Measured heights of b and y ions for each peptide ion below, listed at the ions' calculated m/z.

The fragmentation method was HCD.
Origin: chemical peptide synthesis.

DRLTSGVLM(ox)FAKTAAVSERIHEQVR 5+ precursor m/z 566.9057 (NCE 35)
    pico 175.12 intens. 48 <y1+>
    pico 272.14 intens. 10 <b2+>
    pico 274.19 intens. 2 <y2+>
    pico 315.66 intens. 2 <b6++>
    pico 365.20 intens. 5 <b7++>
    pico 385.22 intens. 14 <b3+>
    pico 402.25 intens. 12 <y3+>
    pico 418.23 intens. 10 <y10+++>
    pico 421.74 intens. 5 <b8++>
    pico 441.91 intens. 5 <y11+++>
    pico 469.27 intens. 10 <y7++>
    pico 486.27 intens. 12 <b4+>
    pico 495.26 intens. 7 <b9++>
    pico 499.27 intens. 5 <y13+++>
    pico 503.27 intens. 5 <b14+++>
    pico 531.29 intens. 12 <y4+>
    pico 533.79 intens. 10 <y8++>
    pico 541.97 intens. 14 <y14+++>
    pico 565.65 intens. 7 <y15+++>
    pico 568.79 intens. 7 <b10++>
    pico 573.30 intens. 10 <b5+>
    pico 577.31 intens. 100 <y9++>
    pico 614.67 intens. 43 <y16+++>
    pico 626.84 intens. 45 <y10++>
    pico 630.32 intens. 88 <b6+>
    pico 662.36 intens. 45 <y11++>
    pico 663.68 intens. 64 <y17+++>
    pico 668.35 intens. 7 <y5+>
    pico 697.88 intens. 31 <y12++>
    pico 701.38 intens. 67 <y18+++>
    pico 718.88 intens. 7 <b13++>
    pico 729.39 intens. 62 <b7+>
    pico 734.40 intens. 5 <y19+++>
    pico 748.40 intens. 64 <y13++>
    pico 753.41 intens. 10 <y20+++>
    pico 754.40 intens. 10 <b14++>
    pico 767.41 intens. 5 <b21+++>
    pico 781.43 intens. 5 <y6+>
    pico 782.42 intens. 5 <y21+++>
    pico 812.45 intens. 24 <y14++>
    pico 839.45 intens. 5 <b16++>
    pico 842.47 intens. 14 <b8+>
    pico 847.97 intens. 21 <y15++>
    pico 921.50 intens. 17 <y16++>
    pico 989.51 intens. 2 <b9+>

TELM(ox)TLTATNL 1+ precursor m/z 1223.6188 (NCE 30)
    pico 231.10 intens. 36 <b2+>
    pico 246.14 intens. 20 <y2+>
    pico 344.18 intens. 100 <b3+>
    pico 491.22 intens. 88 <b4+>
    pico 592.26 intens. 69 <b5+>
    pico 705.35 intens. 49 <b6+>
    pico 806.40 intens. 30 <b7+>
    pico 877.43 intens. 23 <b8+>

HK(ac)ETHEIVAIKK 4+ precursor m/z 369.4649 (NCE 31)
    pico 147.11 intens. 11 <y1+>
    pico 230.17 intens. 2 <y4++>
    pico 275.21 intens. 19 <y2+>
    pico 308.17 intens. 7 <b2+>
    pico 338.16 intens. 35 <b5++>
    pico 388.29 intens. 9 <y3+>
    pico 402.69 intens. 100 <b6++>
    pico 437.21 intens. 4 <b3+>
    pico 459.23 intens. 28 <b7++>
    pico 459.33 intens. 13 <y4+>
    pico 508.76 intens. 6 <b8++>
    pico 538.26 intens. 4 <b4+>
    pico 544.28 intens. 2 <b9++>
    pico 558.40 intens. 3 <y5+>
    pico 675.32 intens. 7 <b5+>
    pico 804.36 intens. 7 <b6+>

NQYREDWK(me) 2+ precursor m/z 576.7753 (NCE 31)
    pico 161.13 intens. 10 <y1+>
    pico 243.11 intens. 2 <b2+>
    pico 347.21 intens. 97 <y2+>
    pico 462.23 intens. 1 <y3+>
    pico 562.27 intens. 1 <b4+>
    pico 691.32 intens. 1 <b5+>
    pico 806.34 intens. 100 <b6+>
    pico 910.44 intens. 2 <y6+>
    pico 992.42 intens. 3 <b7+>

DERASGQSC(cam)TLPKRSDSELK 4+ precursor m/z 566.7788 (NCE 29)
    pico 147.11 intens. 26 <y1+>
    pico 245.08 intens. 6 <b2+>
    pico 260.20 intens. 40 <y2+>
    pico 308.64 intens. 4 <b6++>
    pico 353.86 intens. 4 <y9+++>
    pico 372.67 intens. 19 <b7++>
    pico 391.56 intens. 4 <y10+++>
    pico 401.18 intens. 6 <b3+>
    pico 416.18 intens. 19 <b8++>
    pico 425.24 intens. 4 <y11+++>
    pico 472.22 intens. 9 <b4+>
    pico 476.27 intens. 11 <y4+>
    pico 478.59 intens. 15 <y12+++>
    pico 496.20 intens. 2 <b9++>
    pico 507.60 intens. 32 <y13+++>
    pico 530.29 intens. 92 <y9++>
    pico 550.28 intens. 4 <y14+++>
    pico 558.61 intens. 2 <b15+++>
    pico 559.25 intens. 21 <b5+>
    pico 586.84 intens. 36 <y10++>
    pico 596.95 intens. 4 <b16+++>
    pico 616.27 intens. 30 <b6+>
    pico 637.36 intens. 94 <y11++>
    pico 668.97 intens. 19 <b18+++>
    pico 674.01 intens. 6 <y18+++>
    pico 706.67 intens. 4 <b19+++>
    pico 717.37 intens. 70 <y12++>
    pico 744.33 intens. 43 <b7+>
    pico 760.89 intens. 100 <y13++>
    pico 831.36 intens. 13 <b8+>
    pico 1059.58 intens. 4 <y9+>